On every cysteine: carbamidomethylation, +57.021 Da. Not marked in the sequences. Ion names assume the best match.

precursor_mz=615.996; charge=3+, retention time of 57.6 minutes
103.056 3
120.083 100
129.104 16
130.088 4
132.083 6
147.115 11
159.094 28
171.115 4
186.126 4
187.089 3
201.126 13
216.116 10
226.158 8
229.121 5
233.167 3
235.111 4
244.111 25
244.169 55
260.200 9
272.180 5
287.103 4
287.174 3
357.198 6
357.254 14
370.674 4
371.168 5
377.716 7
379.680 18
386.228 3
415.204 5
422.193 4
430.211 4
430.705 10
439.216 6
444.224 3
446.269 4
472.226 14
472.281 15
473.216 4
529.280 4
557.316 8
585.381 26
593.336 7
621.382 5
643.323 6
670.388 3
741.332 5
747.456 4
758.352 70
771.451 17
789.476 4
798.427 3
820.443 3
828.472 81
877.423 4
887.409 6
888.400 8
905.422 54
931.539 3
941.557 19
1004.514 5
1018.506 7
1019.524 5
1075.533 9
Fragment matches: y1 +K 147.115, y2 +P 244.169, y3 +L 357.254, y4 +D 472.281, y6 +WI 771.451, y6^2 386.228, y7 +G 828.472, y8 +L 941.557, b2 +KG 186.126, b3 +T 287.174, b6 +GQG 529.280, b7 +N 643.323, b8 +D 758.352, b8^2 379.680, b9 +F 905.422, b10 +L 1018.506, b11 +G 1075.533, y1-H2O 129.104, y1-NH3 130.088, y2-H2O 226.158, y6-NH3^2 377.716, b8-NH3 741.332, b8-H2O^2 370.674, b8-NH3^2 371.168, b9-H2O 887.409, b9-NH3 888.400, a9 877.423, internal LG 171.115, internal ID-CO 201.126, internal GW-CO 216.116, internal ID 229.121, internal GW 244.111, internal GND 287.103, internal LGW 357.198, internal WID 415.204, internal GWID 472.226, immonium F 120.083, immonium W 159.094
Best candidate: KGTGQGNDFLGWIDLPK
Match probability: 99%
Alternative assignments: n/a
Mods: none
Bonds covered: 12 of 16
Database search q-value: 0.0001

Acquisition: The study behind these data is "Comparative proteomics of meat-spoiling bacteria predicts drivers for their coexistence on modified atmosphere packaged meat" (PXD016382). Recorded for this sample: material: bacterial cells; medium: meat simulation medium; time: exponential growth phase. Enzyme: trypsin. The instrument was Q Exactive HF-X, and the fragmentation method was HCD.